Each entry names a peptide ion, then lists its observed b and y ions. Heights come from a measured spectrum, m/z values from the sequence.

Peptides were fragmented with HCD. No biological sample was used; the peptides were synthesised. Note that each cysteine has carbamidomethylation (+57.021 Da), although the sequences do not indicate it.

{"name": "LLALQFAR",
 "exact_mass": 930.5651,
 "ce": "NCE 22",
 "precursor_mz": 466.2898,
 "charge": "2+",
 "data": [[175.12, 2, "y1"], [227.18, 49, "b2"], [246.16, 2, "y2"], [298.21, 19, "b3"], [317.69, 1, "y5(2+)"], [353.21, 5, "y6(2+)"], [393.22, 9, "y3"], [409.75, 7, "y7(2+)"], [411.30, 3, "b4"], [521.28, 21, "y4"], [539.36, 1, "b5"], [634.37, 21, "y5"], [705.40, 100, "y6"], [818.49, 8, "y7"]]}

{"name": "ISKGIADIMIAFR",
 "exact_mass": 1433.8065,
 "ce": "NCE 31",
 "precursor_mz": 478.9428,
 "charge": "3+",
 "data": [[175.12, 15, "y1"], [201.12, 15, "b2"], [253.66, 4, "y4(2+)"], [319.18, 2, "y5(2+)"], [322.19, 13, "y2"], [329.22, 2, "b3"], [343.20, 4, "b7(2+)"], [386.24, 4, "b4"], [393.22, 72, "y3"], [399.74, 1, "b8(2+)"], [499.32, 4, "b5"], [506.31, 100, "y4"], [570.36, 4, "b6"], [617.85, 2, "y11(2+)"], [637.35, 53, "y5"], [661.37, 4, "y12(2+)"], [685.39, 48, "b7"], [750.43, 3, "y6"], [798.47, 25, "b8"], [865.46, 2, "y7"], [929.51, 8, "b9"], [936.50, 2, "y8"], [1106.60, 1, "y10"]]}

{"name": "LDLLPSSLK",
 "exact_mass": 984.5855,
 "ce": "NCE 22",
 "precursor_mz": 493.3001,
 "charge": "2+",
 "data": [[147.11, 1, "y1"], [229.12, 39, "b2"], [266.16, 1, "y5(2+)"], [342.20, 47, "b3"], [379.24, 4, "y7(2+)"], [434.26, 1, "y4"], [455.29, 15, "b4"], [531.31, 100, "y5"], [644.40, 28, "y6"], [757.48, 52, "y7"], [872.51, 20, "y8"]]}

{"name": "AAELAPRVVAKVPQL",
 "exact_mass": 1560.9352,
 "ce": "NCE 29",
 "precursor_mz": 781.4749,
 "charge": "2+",
 "data": [[143.08, 2, "b2"], [260.16, 5, "y2"], [272.12, 4, "b3"], [357.21, 100, "y3"], [385.21, 3, "b4"], [456.28, 6, "y4"], [553.84, 2, "b11(2+)"], [589.37, 2, "y11(2+)"], [603.37, 9, "b12(2+)"], [645.92, 3, "y12(2+)"], [651.90, 4, "b13(2+)"], [715.93, 5, "b14(2+)"], [907.54, 3, "b9"], [978.57, 4, "b10"], [1106.67, 17, "b11"], [1177.74, 17, "y11"], [1205.74, 69, "b12"]]}

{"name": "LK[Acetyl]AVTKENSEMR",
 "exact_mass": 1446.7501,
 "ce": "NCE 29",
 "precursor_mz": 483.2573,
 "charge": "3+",
 "data": [[175.12, 11, "y1"], [284.20, 28, "b2"], [306.16, 13, "y2"], [355.23, 8, "b3"], [435.20, 2, "y3"], [447.21, 14, "y7(2+)"], [497.73, 35, "y8(2+)"], [522.23, 8, "y4"], [547.27, 18, "y9(2+)"], [555.35, 2, "b5"], [582.79, 100, "y10(2+)"], [636.28, 18, "y5"], [667.84, 47, "y11(2+)"], [765.32, 29, "y6"], [893.41, 11, "y7"], [994.46, 20, "y8"], [1093.53, 2, "y9"]]}

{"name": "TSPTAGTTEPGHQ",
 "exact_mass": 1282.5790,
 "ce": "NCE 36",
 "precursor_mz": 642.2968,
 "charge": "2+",
 "data": [[147.08, 11, "y1"], [189.09, 6, "b2"], [284.14, 22, "y2"], [286.14, 1, "b3"], [341.16, 5, "y3"], [387.19, 1, "b4"], [438.21, 100, "y4"], [548.26, 12, "y11(2+)"], [567.25, 6, "y5"], [668.30, 9, "y6"], [769.35, 8, "y7"], [826.37, 21, "y8"], [897.41, 23, "y9"], [998.45, 15, "y10"], [1095.51, 4, "y11"]]}

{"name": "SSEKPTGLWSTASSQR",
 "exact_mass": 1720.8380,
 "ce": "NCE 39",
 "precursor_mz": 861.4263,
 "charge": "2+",
 "data": [[175.07, 8, "b2"], [175.12, 29, "y1"], [303.18, 6, "y2"], [304.11, 2, "b3"], [390.21, 6, "y3"], [477.24, 8, "y4"], [548.28, 11, "y5"], [649.33, 9, "y6"], [736.36, 29, "y7"], [922.44, 30, "y8"], [1035.52, 9, "y9"], [1092.54, 20, "y10"], [1193.59, 20, "y11"], [1290.64, 100, "y12"]]}

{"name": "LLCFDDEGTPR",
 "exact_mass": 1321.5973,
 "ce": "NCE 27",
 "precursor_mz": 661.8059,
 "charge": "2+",
 "data": [[175.12, 2, "y1"], [227.18, 27, "b2"], [272.17, 20, "y2"], [373.22, 4, "y3"], [387.21, 24, "b3"], [430.24, 16, "y4"], [548.72, 60, "y9(2+)"], [559.28, 17, "y5"], [605.26, 11, "y10(2+)"], [649.30, 1, "b5"], [674.31, 19, "y6"], [789.34, 50, "y7"], [936.41, 70, "y8"], [1096.44, 100, "y9"], [1209.52, 6, "y10"]]}

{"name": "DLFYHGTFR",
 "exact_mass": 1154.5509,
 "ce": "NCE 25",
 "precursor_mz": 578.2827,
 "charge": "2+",
 "data": [[175.12, 6, "y1"], [229.12, 37, "b2"], [309.16, 23, "y5(2+)"], [322.19, 3, "y2"], [376.19, 40, "b3"], [390.69, 35, "y6(2+)"], [423.24, 4, "y3"], [464.23, 100, "y7(2+)"], [480.26, 49, "y4"], [520.77, 37, "y8(2+)"], [539.25, 5, "b4"], [617.32, 66, "y5"], [676.31, 12, "b5"], [733.33, 2, "b6"], [780.38, 42, "y6"], [834.38, 1, "b7"], [927.45, 22, "y7"], [981.45, 1, "b8"]]}